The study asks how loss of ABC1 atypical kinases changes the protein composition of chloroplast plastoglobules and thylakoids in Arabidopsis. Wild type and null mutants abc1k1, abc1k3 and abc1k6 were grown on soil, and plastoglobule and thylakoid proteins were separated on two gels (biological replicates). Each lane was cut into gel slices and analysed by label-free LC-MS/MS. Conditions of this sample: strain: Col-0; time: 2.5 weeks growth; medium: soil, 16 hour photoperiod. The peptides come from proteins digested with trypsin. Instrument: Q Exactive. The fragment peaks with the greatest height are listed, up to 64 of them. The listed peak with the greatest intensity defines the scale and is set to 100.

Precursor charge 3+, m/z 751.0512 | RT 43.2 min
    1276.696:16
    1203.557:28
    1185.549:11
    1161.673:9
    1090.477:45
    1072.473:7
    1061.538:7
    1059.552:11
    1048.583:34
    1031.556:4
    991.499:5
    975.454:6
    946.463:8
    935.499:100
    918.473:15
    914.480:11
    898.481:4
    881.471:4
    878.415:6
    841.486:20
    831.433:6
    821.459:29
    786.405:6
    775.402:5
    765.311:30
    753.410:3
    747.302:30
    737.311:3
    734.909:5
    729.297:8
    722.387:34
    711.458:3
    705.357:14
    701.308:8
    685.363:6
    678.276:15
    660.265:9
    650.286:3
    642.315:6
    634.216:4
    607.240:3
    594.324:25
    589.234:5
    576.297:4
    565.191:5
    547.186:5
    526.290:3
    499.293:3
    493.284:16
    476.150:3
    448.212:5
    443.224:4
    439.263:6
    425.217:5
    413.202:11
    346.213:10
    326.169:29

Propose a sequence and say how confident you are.
ASM(+15.99)GSDLSPLDLINVQTFAQK (confidence 99%)

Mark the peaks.
346.213 -> y3; 413.202 -> internal DLSP; 443.224 -> internal NVQT; 493.284 -> y4; 547.186 -> b6-H2O; 565.191 -> b6; 594.324 -> y5; 650.286 -> a7; 660.265 -> b7-H2O; 678.276 -> b7; 701.308 -> b8-CH4SO; 705.357 -> y6-NH3; 722.387 -> y6; 734.909 -> y13-H2O 2+; 747.302 -> b8-H2O; 765.311 -> b8; 821.459 -> y7; 918.473 -> y8-NH3; 935.499 -> y8; 975.454 -> b10; 1031.556 -> y9-NH3; 1048.583 -> y9; 1072.473 -> b11-H2O; 1090.477 -> b11; 1161.673 -> y10; 1185.549 -> b12-H2O; 1203.557 -> b12; 1276.696 -> y11